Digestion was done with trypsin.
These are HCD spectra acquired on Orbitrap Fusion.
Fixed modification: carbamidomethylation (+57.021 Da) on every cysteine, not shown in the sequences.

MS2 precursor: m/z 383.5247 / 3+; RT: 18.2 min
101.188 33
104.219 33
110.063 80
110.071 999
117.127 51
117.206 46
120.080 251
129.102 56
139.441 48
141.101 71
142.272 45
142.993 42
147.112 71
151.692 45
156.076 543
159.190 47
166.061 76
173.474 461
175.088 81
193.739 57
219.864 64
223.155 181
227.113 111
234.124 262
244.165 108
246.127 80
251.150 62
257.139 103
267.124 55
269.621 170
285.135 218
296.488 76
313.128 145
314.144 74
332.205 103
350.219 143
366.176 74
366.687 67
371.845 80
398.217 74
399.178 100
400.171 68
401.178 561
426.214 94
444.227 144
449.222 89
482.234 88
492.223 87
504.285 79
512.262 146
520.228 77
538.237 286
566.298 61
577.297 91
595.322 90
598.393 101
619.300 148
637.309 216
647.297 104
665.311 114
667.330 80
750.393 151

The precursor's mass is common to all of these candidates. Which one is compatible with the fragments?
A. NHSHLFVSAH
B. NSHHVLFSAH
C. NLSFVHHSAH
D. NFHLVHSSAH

Answer: D (NFHLVHSSAH). Counting the matched b and y ions gives 3 for A, 3 for B, 3 for C and 11 for D.

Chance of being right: 0.99
Marked peaks:
ion	m/z
imm(H)	110.07
imm(F)	120.08
y1	156.08
internal HL-28	223.16
y2	227.11
a2	234.12
internal HL	251.15
internal FH-28	257.14
y5^2	269.62
internal FH	285.14
y8^3	296.49
y3	314.14
internal HLV	350.22
y7-18^2	366.69
internal FHL	398.22
b3	399.18
y4	401.18
y8^2	444.23
b4	512.26
y5-18	520.23
y5	538.24
y6-18	619.30
y6	637.31
y7	750.39